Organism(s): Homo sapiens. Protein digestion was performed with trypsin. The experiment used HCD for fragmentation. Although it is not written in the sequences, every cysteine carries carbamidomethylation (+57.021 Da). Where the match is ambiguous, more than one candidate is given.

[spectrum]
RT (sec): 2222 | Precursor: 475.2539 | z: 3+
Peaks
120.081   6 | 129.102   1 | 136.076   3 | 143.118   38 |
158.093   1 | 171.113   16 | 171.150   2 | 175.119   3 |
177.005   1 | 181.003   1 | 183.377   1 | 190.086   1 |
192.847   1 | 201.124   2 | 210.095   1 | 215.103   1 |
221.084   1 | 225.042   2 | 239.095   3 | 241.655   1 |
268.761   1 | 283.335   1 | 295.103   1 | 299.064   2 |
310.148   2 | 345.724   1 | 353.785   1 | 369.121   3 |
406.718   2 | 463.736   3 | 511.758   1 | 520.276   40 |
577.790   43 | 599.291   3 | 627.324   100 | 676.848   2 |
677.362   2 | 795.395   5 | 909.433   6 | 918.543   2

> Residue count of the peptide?
The peptide has 13 residues.

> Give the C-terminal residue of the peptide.
R, that is, arginine.

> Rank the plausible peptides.
  AVVDLNGRYFGGR, very strong, 99%

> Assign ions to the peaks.
ion	m/z
y11++	627.324
y10++	577.790
y9++	520.276
a2+	143.118
b2+	171.113
imm(F)	120.081
y8-NH3+	909.433
y7-NH3+	795.395
imm(Y)	136.076
y1+	175.119
y5+	599.291
y8++	463.736
VD internal	215.103
y9-NH3++	511.758
y1-NH3+	158.093